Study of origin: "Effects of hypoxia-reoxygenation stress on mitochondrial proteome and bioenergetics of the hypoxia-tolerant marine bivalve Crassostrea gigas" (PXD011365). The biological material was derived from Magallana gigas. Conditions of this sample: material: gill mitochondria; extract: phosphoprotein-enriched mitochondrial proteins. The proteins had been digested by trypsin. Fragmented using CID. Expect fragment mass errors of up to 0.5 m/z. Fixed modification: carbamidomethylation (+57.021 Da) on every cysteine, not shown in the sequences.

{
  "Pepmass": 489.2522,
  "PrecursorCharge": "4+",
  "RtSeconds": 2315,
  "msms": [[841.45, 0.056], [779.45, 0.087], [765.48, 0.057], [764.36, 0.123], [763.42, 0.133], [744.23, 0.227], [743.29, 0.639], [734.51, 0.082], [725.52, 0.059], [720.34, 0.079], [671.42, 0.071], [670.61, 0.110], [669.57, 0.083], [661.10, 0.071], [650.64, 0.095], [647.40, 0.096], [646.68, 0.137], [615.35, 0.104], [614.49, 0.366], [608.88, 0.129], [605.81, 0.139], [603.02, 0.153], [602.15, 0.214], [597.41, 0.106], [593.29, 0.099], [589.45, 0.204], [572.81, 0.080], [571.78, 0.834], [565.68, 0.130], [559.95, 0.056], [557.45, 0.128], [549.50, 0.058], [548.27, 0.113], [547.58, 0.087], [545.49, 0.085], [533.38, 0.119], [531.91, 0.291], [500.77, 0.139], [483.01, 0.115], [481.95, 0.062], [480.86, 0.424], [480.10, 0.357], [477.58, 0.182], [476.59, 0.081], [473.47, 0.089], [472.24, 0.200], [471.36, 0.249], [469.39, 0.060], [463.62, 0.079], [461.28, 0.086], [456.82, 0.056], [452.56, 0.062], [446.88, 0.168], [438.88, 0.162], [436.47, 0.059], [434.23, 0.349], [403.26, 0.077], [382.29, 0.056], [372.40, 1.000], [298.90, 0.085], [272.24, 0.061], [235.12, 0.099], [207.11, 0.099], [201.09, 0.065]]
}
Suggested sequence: LKDIEQNIEKEEHSNK, high, 99%
Precursor error: -0.3 ppm
Residues the ladder does not order: L1-K2, D3-N7, E11-K16
Assigned peaks:
436.47,y7^2
500.77,y8^2
533.38,b9-H2O^2 or y13^3
557.45,y9^2
571.78,y14^3
743.29,y6
744.23,y6 M+1
841.45,b7